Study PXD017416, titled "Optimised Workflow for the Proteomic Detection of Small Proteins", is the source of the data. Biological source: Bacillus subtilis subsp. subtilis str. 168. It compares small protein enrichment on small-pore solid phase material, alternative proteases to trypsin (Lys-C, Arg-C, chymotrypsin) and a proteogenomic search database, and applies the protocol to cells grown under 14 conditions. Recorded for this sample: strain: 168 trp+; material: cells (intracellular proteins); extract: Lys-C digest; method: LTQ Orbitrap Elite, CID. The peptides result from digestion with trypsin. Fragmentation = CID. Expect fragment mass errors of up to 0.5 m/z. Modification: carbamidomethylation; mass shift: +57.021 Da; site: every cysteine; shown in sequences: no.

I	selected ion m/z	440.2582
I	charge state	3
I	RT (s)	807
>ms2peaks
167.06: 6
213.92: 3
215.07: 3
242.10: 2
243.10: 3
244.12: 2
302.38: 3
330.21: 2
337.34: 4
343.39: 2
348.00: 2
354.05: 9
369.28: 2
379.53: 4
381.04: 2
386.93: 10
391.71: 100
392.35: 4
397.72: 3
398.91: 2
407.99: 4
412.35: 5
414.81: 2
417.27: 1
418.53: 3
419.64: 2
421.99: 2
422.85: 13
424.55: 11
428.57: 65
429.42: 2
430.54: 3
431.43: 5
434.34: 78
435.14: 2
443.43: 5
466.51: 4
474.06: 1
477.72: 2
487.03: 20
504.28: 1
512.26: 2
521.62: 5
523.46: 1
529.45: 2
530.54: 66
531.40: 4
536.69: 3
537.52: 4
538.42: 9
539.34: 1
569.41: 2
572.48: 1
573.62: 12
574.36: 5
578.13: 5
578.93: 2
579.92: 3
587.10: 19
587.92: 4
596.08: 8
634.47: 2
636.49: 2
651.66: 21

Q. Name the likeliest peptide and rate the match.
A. QMSSLVTRRLK - 99%

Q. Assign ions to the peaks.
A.
337.34: y5(2+)
354.05: y9(3+) or b9(3+)
386.93: y6(2+)
391.71: b10(3+)
487.03: y8(2+)
530.54: y9(2+) or b9(2+)
587.10: b10(2+) or y10-H2O(2+)
596.08: y10(2+)

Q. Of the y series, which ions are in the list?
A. y5, y6, y8 and y10.

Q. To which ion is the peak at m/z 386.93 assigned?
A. What appears at m/z 386.93 is y6(2+), namely the last 6 residues (VTRRLK), charge 2+.

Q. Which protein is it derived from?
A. Dihydrolipoyl dehydrogenase (pdhD, P21880), residues 218 to 228.